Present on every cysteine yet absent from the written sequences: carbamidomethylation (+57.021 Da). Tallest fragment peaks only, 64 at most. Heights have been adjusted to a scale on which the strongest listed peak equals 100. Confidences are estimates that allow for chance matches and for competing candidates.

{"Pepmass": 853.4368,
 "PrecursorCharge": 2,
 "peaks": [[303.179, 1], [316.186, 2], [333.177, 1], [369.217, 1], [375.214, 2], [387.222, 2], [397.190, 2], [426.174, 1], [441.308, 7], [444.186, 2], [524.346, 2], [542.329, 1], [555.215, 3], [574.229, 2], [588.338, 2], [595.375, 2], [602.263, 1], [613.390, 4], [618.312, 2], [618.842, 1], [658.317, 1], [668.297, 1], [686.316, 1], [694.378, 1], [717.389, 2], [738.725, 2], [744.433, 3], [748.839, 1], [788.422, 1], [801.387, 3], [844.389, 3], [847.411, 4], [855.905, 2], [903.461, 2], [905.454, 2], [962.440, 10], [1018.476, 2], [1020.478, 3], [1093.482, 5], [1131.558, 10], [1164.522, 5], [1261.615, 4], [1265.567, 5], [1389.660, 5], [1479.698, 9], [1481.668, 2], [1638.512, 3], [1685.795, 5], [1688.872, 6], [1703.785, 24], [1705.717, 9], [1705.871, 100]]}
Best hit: ILK[hydroxyisobutyryl]TAMDNSEIAGEK
Estimated confidence: strong, 90%
Modifications: hydroxyisobutyrylation on K3; Matched intensity: 57%; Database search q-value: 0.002; Protein's organism: Mus musculus
Peak annotations: 333.177 -> y3, 387.222 -> int K[hydroxyisobutyryl]TA, 441.308 -> b3, 524.346 -> b4-H2O, 595.375 -> b5-H2O, 613.390 -> b5, 744.433 -> b6, 847.411 -> y8, 962.440 -> y9, 1093.482 -> y10, 1164.522 -> y11, 1265.567 -> y12, 1479.698 -> y13, 1705.871 -> p

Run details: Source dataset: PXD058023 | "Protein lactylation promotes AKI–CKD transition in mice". Sample species: Mus musculus. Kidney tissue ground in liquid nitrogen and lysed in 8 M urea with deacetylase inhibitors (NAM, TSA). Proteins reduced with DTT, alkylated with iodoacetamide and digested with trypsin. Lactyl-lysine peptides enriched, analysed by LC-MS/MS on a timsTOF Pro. Recorded for this sample: material: kidney. Protein digestion was performed with trypsin. The data come from timsTOF Pro. Multiply charged fragments may be listed at their singly charged m/z, since the data were charge-deconvoluted.